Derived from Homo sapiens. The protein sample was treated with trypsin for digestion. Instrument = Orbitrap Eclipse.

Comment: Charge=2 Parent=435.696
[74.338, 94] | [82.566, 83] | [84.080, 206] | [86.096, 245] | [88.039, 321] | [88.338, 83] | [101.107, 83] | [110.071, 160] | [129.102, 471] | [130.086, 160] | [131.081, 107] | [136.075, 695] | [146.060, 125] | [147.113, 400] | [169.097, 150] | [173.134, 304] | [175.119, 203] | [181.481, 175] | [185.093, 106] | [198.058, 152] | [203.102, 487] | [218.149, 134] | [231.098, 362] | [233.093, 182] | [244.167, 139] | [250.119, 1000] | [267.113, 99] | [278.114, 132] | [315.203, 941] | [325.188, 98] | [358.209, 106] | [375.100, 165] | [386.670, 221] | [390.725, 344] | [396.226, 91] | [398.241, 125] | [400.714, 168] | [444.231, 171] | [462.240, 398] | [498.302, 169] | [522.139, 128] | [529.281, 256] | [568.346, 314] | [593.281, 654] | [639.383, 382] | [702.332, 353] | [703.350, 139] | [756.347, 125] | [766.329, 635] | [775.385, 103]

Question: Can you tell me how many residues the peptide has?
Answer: It has 7 residues.

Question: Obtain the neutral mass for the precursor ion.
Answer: The expression (m/z − 1.00728) × 2 evaluates to 869.377 Da.

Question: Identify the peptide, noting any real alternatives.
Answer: NYMM[+15.9949]PAK 95%

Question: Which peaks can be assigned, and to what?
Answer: Imm-K-NH3 = 84.080, Imm-K = 101.107, y1-H2O = 129.102, y1-NH3 = 130.086, Imm-Y = 136.075, y1 = 147.113, y2 = 218.149, a2 = 250.119, b2 = 278.114, y3 = 315.203, y4-CH4SO = 398.241, y4-H2O = 444.231, y4 = 462.240, y5-CH4SO = 529.281, y5 = 593.281, y6 = 756.347